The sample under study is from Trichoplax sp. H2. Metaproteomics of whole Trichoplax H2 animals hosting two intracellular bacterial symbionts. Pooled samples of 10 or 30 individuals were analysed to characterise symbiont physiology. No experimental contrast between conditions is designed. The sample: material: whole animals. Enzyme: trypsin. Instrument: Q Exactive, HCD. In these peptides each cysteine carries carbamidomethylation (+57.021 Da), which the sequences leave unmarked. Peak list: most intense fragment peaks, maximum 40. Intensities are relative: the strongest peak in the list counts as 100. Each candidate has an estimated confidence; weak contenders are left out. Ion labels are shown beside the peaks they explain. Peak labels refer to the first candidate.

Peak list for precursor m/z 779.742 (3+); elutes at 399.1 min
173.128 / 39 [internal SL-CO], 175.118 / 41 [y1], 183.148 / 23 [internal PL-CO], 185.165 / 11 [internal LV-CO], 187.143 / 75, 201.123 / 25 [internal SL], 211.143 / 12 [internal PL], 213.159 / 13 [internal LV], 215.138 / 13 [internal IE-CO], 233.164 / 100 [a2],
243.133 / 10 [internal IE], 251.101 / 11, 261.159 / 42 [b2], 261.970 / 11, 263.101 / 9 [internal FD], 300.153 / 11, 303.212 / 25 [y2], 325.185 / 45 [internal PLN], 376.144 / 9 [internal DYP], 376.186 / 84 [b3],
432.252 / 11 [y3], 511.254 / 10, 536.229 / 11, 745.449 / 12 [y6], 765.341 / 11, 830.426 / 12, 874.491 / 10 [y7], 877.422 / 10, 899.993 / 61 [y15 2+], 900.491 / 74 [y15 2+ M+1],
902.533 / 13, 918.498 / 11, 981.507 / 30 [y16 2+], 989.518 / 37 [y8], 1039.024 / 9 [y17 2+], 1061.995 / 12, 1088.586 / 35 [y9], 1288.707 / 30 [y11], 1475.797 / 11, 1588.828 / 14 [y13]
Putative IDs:
- LFDYPLNWSLVDESLIEKR | very high
PTMs: none; Monoisotopic mass: 2336.2052 Da; Explained intensity: 80%; Bond coverage: 12 of 18; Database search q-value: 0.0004; Source protein: PWI domain-containing protein (TRIADDRAFT_61221, B3SAD4); Residues the ladder does not order: L1-F2, P5-L6, N7-W8, S9-L10, S14-I16